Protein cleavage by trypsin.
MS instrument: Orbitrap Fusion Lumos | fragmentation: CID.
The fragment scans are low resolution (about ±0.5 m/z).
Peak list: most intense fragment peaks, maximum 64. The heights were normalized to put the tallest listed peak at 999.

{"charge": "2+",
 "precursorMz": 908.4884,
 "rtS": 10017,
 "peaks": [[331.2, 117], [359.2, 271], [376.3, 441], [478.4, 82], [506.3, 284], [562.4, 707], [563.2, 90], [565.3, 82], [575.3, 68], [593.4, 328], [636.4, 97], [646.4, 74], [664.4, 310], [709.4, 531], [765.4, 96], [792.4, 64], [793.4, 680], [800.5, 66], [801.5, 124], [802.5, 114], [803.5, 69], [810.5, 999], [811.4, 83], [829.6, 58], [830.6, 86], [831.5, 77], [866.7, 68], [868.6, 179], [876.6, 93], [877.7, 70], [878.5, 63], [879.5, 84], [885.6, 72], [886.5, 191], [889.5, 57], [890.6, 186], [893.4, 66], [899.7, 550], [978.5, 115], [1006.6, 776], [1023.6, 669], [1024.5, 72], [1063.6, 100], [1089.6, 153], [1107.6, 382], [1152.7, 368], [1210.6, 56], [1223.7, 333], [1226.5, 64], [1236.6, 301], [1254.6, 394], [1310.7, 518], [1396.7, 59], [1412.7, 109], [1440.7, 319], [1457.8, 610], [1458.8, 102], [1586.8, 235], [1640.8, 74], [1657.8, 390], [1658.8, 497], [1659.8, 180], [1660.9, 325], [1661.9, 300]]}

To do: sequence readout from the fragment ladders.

Precursor m/z 908.4884 at 2+ works out to 1814.962 Da neutral mass.

y ladder, read from the C-terminal end, beginning with water plus a proton (19.018):
y1 376.3: +357.3 = K(+229.16)
y2 562.4: +186.1 = W
y3 709.4: +147.0 = F
y4 810.5: +101.1 = T
y6 1023.6: +213.1 = possibly G + R, or N + V
y7 1152.7: +129.1 = E
y8 1223.7: +71.0 = A
y9 1310.7: +87.0 = S
y10 1457.8: +147.1 = F
Last y ion to whole peptide (MH+): 358.2 = E with the terminal +229.16

b series read N-terminus first; origin at a proton (1.007):
b1 359.2: +358.2 = E with the terminal +229.16
b2 506.3: +147.1 = F
b3 593.4: +87.1 = S
b4 664.4: +71.0 = A
b5 793.4: +129.0 = E
b7 1006.6: +213.2 = possibly G + R, or N + V
b8 1107.6: +101.0 = T
b9 1254.6: +147.0 = F
b10 1440.7: +186.1 = W
Last b ion to whole peptide (MH+, less water): 357.3 = K(+229.16)

These steps get as far as (tmt)-EFSAE<gap 213.2>TFWK(tmt), leaving the gaps open.

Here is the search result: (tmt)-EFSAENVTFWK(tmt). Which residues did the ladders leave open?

213.2: NV, 213.111 by calculation
Total: 1814.961 Da calculated, 1814.962 Da from the precursor.

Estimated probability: 99%
Annotated peaks:
- 376.3: y1+
- 562.4: y2+
- 709.4: y3+
- 810.5: y4+
- 1023.6: y6+
- 1152.7: y7+
- 1223.7: y8+
- 1310.7: y9+
- 1457.8: y10+
- 359.2: b1+
- 506.3: b2+
- 593.4: b3+
- 664.4: b4+
- 793.4: b5+
- 1006.6: b7+
- 1107.6: b8+
- 1254.6: b9+
- 1440.7: b10+
- 792.4: y4-H2O+
- 575.3: b3-H2O+
- 646.4: b4-H2O+
- 889.5: b6-H2O+
- 1089.6: b8-H2O+
- 1236.6: b9-H2O+
- 331.2: a1+
- 478.4: a2+
- 565.3: a3+
- 636.4: a4+
- 765.4: a5+
- 879.5: a6+
- 978.5: a7+
- 1412.7: a10+
- 899.7: precursor-H2O++
- 563.2: y2+ isotope
- 811.4: y4+ isotope
- 1024.5: y6+ isotope
- 1458.8: y10+ isotope